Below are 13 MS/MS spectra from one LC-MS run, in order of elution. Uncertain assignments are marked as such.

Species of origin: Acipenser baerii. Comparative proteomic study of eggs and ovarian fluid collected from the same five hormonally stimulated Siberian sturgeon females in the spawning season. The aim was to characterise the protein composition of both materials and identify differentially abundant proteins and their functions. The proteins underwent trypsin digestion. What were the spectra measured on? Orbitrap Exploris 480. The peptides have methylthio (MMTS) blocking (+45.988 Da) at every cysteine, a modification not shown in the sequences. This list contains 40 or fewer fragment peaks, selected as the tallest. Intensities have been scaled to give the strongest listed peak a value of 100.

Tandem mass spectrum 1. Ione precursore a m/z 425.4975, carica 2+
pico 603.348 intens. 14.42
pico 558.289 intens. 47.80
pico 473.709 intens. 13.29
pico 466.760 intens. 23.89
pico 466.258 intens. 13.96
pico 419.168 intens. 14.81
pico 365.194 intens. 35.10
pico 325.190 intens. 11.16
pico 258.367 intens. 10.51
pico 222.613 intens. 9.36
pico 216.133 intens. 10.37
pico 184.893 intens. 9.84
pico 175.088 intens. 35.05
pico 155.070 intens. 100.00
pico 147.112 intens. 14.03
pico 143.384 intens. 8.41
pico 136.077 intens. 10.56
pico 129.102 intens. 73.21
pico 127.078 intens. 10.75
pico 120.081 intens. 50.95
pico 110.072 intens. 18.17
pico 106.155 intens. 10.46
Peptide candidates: unassigned
Neutral mass: 848.980 Da

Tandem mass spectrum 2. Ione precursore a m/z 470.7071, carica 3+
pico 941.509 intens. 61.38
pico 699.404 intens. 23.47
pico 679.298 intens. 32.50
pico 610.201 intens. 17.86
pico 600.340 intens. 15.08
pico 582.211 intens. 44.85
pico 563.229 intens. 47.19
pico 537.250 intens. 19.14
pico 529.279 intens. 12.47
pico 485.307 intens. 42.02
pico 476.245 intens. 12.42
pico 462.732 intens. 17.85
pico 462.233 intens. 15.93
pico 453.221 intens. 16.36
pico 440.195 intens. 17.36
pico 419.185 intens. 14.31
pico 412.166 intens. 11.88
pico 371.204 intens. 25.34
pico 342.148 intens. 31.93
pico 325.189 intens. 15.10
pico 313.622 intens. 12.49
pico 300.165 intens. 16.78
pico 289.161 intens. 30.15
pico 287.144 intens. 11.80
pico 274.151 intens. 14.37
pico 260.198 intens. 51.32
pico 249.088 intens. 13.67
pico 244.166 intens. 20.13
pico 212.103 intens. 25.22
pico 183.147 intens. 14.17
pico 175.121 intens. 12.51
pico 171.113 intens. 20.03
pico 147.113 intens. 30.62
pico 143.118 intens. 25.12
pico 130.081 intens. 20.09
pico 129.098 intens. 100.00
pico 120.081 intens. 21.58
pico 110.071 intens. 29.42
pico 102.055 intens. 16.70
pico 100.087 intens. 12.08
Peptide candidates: unassigned
Neutral mass: 1409.099 Da

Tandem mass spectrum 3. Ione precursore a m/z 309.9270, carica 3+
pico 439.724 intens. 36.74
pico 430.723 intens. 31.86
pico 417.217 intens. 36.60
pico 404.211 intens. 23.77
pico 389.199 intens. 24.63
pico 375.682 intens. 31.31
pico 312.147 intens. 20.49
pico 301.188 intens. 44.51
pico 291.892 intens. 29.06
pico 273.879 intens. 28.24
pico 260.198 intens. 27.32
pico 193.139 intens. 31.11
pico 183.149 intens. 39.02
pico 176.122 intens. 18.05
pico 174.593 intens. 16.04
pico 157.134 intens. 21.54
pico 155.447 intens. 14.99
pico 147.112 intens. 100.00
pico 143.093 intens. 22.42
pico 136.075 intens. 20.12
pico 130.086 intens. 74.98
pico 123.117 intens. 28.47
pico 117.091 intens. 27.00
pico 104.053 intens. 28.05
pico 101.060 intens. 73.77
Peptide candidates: no peptide assigned
Neutral mass: 926.759 Da

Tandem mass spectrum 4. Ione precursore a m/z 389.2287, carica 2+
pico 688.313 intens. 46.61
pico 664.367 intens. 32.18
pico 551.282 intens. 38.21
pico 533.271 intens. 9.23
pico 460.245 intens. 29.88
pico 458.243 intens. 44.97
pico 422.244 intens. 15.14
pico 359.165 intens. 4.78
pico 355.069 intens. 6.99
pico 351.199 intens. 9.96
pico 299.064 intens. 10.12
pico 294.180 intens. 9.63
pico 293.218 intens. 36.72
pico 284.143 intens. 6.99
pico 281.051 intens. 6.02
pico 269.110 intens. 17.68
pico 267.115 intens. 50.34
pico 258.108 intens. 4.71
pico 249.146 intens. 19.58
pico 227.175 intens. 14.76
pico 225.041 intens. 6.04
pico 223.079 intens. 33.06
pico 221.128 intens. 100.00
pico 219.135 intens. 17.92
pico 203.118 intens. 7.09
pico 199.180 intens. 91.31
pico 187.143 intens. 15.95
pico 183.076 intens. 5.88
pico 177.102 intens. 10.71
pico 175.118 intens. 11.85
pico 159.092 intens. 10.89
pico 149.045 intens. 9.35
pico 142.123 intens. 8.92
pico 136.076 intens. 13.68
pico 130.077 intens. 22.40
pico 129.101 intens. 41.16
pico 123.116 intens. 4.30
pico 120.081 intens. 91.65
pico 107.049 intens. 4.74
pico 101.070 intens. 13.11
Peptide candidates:
1. LLEAGFK [moderate]
2. LLEGAFK [very low]
The fragments do not clearly separate these candidates.
Neutral mass: 776.443 Da
Peaks accounted for (best match): 294.18 (y(2)), 351.20 (y(3)), 422.24 (y(4)), 551.28 (y(5)), 664.37 (y(6)), 227.18 (b(2)), 129.10 (y(1)-H2O), 533.27 (y(5)-H2O), 199.18 (a(2)), 258.11 (internal EAG), 120.08 (F immonium)

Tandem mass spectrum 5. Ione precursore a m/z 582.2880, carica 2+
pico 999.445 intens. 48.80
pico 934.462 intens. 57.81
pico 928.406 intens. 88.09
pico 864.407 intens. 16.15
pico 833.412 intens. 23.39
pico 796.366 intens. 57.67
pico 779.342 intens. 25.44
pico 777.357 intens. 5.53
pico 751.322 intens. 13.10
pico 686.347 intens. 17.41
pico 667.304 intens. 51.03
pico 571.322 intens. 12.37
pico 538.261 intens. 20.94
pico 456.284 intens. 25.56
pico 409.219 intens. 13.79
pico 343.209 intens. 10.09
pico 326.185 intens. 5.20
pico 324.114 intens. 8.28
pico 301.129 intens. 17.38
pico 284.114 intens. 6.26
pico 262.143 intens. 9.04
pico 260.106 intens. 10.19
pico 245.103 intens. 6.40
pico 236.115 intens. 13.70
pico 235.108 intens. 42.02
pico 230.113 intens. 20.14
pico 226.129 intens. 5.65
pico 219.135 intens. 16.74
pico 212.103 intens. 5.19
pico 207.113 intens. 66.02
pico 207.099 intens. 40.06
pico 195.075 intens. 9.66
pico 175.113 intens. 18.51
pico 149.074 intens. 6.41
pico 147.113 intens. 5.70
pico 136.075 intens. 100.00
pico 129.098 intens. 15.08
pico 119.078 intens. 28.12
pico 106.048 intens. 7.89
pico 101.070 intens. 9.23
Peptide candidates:
1. TQTFDDLPAR [high]
Modified residues: none; Elemental formula: C50H78N14O18; Neutral mass: 1162.561 Da; Order taken from the database: T1-Q2, D6-L7, P8-R10
Peaks accounted for: 343.21 (y(3)), 571.32 (y(5)), 686.35 (y(6)), 833.41 (y(7)), 934.46 (y(8)), 230.11 (b(2)), 326.19 (y(3)-NH3), 212.10 (b(2)-H2O), 101.07 (Q immonium)

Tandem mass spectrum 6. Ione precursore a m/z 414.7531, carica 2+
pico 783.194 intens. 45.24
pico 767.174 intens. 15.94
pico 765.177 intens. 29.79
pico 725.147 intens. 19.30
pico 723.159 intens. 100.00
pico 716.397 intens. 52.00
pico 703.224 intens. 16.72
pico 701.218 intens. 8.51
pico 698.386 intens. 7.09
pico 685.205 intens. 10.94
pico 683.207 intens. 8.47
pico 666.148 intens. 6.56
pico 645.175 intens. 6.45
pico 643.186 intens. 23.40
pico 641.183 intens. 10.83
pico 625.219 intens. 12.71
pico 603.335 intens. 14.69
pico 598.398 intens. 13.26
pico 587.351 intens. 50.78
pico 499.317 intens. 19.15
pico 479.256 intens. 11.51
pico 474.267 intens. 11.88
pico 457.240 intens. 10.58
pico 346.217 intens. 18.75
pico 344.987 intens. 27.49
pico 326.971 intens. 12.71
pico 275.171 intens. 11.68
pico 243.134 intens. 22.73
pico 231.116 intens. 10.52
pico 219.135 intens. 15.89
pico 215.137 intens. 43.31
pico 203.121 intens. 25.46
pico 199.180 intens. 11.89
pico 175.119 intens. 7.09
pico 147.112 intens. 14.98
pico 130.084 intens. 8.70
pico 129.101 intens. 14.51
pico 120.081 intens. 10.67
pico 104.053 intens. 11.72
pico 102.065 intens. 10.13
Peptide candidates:
1. MVVPAALK [low]
Neutral mass: 827.492 Da
Peaks accounted for: 147.11 (y(1)), 499.32 (y(5)), 598.40 (y(6)), 231.12 (b(2)), 129.10 (y(1)-H2O), 130.08 (y(1)-NH3), 203.12 (a(2)), 104.05 (M immonium)

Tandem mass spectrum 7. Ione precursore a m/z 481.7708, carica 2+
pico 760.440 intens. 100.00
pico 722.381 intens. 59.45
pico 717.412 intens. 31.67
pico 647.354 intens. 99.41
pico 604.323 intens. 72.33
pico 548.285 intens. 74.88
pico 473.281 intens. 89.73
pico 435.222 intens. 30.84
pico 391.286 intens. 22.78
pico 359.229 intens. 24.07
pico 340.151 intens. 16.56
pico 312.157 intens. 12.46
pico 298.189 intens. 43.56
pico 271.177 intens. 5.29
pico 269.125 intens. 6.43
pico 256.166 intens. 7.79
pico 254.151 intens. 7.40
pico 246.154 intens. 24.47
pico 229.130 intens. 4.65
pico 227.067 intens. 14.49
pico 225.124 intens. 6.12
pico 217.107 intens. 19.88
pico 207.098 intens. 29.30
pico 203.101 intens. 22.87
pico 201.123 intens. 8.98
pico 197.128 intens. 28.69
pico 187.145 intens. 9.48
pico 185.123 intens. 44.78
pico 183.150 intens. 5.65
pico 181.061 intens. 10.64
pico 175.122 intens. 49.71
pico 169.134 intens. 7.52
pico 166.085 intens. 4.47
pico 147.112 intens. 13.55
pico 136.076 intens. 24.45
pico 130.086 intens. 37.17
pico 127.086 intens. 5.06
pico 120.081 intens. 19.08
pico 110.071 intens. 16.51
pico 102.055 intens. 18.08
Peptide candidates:
1. TTLVIMER [moderate]
Neutral mass: 961.527 Da
Peaks accounted for: 175.12 (y(1)), 548.29 (y(4)), 647.35 (y(5)), 760.44 (y(6)), 203.10 (b(2)), 102.06 (E immonium)

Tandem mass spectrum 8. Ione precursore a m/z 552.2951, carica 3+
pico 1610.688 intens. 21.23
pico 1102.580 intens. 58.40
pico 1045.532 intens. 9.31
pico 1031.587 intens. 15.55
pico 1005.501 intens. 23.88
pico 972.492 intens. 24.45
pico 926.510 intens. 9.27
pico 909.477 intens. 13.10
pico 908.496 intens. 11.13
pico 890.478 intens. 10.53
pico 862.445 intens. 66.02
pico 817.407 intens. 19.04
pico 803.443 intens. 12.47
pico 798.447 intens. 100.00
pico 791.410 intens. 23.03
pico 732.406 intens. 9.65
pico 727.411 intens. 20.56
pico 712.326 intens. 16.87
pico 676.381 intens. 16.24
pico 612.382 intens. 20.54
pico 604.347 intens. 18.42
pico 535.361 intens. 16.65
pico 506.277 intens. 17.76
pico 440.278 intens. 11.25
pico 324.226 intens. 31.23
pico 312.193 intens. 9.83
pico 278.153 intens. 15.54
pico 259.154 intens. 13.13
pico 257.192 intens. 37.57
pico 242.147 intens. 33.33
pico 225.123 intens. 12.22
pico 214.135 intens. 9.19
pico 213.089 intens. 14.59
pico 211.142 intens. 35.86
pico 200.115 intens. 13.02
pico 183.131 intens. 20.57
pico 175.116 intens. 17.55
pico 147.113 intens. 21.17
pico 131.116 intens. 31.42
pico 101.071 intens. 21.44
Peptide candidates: no reliable match
Neutral mass: 1653.863 Da
A peptide near this m/z would explain some peaks: KTPLLPDSAQVNIMK/3 at m/z 552.31, with 147.11 (y(1)), 278.15 (y(2)), 604.35 (y(5)), 732.41 (y(6)), 803.44 (y(7)), 890.48 (y(8)), 1005.50 (y(9))

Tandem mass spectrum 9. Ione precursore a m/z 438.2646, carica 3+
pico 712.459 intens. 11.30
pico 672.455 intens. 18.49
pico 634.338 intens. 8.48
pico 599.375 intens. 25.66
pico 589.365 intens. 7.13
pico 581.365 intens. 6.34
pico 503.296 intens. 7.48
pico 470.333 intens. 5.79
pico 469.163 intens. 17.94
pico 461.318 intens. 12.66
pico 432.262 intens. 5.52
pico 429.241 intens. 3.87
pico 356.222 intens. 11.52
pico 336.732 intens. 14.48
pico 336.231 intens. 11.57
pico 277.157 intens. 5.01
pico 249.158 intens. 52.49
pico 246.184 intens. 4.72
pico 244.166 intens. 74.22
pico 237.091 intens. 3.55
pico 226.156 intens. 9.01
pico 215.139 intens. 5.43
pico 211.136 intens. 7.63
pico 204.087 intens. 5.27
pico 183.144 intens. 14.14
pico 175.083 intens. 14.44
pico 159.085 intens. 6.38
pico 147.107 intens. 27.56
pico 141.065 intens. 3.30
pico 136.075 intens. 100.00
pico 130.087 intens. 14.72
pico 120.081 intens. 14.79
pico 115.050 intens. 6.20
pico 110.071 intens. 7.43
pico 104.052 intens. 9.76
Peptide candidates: none found
Neutral mass: 1311.772 Da

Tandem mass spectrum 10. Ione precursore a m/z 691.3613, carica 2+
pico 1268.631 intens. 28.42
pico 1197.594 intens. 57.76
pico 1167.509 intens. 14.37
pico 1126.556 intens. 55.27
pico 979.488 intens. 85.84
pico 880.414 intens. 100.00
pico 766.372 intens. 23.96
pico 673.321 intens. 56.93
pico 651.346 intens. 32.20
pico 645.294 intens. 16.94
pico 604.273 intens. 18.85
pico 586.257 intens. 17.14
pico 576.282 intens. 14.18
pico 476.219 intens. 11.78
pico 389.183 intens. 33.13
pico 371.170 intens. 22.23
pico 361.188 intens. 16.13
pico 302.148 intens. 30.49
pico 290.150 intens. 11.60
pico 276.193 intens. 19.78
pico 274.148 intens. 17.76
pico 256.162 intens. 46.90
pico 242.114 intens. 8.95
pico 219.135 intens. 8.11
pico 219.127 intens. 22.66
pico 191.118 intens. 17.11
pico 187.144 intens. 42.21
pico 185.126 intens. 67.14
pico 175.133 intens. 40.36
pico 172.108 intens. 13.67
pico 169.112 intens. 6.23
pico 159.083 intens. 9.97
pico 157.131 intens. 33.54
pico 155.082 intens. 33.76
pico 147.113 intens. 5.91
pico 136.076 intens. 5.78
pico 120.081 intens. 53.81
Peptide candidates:
1. IAAFVNDESFIR [very high]
Modified residues: none; Elemental formula: C63H96N16O19; Neutral mass: 1380.708 Da; Order taken from the database: E8-R12
Peaks accounted for: 651.35 (y(5)), 766.37 (y(6)), 880.41 (y(7)), 979.49 (y(8)), 1126.56 (y(9)), 1197.59 (y(10)), 1268.63 (y(11)), 185.13 (b(2)), 256.16 (b(3)), 157.13 (a(2)), 290.15 (internal AAF), 361.19 (internal FVN), 120.08 (F immonium)

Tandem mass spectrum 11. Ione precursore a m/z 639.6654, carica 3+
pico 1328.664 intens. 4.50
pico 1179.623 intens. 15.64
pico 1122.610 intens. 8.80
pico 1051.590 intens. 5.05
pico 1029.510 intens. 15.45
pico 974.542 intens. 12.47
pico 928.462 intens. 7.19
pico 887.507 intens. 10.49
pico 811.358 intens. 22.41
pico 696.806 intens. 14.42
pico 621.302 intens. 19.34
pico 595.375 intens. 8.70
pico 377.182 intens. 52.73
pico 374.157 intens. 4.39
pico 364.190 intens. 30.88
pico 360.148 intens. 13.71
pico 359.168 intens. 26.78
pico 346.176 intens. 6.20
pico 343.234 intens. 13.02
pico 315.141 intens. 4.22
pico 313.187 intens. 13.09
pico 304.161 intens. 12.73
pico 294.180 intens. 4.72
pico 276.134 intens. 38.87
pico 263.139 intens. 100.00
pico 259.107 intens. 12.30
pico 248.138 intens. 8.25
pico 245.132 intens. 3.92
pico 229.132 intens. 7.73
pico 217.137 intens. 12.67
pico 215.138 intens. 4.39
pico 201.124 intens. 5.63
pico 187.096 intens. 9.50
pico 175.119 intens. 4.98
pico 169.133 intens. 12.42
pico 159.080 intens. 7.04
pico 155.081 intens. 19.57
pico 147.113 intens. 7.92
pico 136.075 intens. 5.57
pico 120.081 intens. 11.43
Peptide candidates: unassigned
Neutral mass: 1915.974 Da

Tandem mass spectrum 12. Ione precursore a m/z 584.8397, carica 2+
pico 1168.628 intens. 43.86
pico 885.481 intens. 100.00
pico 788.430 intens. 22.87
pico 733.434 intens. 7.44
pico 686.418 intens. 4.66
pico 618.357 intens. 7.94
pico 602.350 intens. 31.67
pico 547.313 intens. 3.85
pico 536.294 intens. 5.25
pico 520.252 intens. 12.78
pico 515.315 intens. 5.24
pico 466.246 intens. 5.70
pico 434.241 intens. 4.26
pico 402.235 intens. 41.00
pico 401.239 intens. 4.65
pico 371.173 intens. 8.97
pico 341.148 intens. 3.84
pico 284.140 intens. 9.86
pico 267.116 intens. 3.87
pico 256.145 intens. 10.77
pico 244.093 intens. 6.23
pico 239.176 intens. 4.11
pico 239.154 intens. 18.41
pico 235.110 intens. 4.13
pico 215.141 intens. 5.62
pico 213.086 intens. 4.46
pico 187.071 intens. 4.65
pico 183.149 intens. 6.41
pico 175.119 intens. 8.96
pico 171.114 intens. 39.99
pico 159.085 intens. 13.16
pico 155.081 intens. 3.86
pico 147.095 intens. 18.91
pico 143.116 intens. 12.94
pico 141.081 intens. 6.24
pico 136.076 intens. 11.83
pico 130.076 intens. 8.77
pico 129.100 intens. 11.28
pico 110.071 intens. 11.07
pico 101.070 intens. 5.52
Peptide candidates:
1. VALPWSIPSAK [very high]
Modified residues: none; Elemental formula: C56H89N13O14; Neutral mass: 1167.665 Da; Order taken from the database: V1-A2, P8-K11
Peaks accounted for: 402.24 (y(4)), 515.32 (y(5)), 602.35 (y(6)), 788.43 (y(7)), 885.48 (y(8)), 171.11 (b(2)), 129.10 (y(1)-H2O), 434.24 (y(8)-H2O 2+), 143.12 (a(2)), 256.15 (internal PW-CO), 284.14 (internal PW), 371.17 (internal PWS)

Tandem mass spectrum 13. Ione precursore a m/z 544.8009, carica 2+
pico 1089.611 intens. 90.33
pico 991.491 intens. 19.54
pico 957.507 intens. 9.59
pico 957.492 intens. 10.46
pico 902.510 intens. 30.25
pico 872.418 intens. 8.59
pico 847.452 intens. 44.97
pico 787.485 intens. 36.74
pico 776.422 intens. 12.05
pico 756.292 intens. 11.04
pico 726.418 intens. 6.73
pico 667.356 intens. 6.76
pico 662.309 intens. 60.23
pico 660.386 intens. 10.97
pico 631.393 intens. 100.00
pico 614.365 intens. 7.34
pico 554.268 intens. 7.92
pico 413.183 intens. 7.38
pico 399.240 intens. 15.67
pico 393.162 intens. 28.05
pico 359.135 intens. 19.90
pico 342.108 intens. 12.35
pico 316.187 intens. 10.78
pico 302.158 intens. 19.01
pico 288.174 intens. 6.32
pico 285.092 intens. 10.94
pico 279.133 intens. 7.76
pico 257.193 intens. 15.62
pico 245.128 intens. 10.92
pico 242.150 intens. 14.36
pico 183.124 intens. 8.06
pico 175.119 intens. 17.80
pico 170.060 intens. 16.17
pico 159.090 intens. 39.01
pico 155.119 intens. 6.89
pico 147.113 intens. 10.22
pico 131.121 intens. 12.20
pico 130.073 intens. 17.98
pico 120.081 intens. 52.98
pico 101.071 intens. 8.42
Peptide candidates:
1. WDGVPFVLR [high]
Modified residues: none; Elemental formula: C53H77N13O12; Neutral mass: 1087.587 Da; Order taken from the database: P5-L8
Peaks accounted for: 175.12 (y(1)), 631.39 (y(5)), 787.49 (y(7)), 902.51 (y(8)), 359.14 (b(3)), 614.37 (y(5)-NH3), 120.08 (F immonium), 159.09 (W immonium)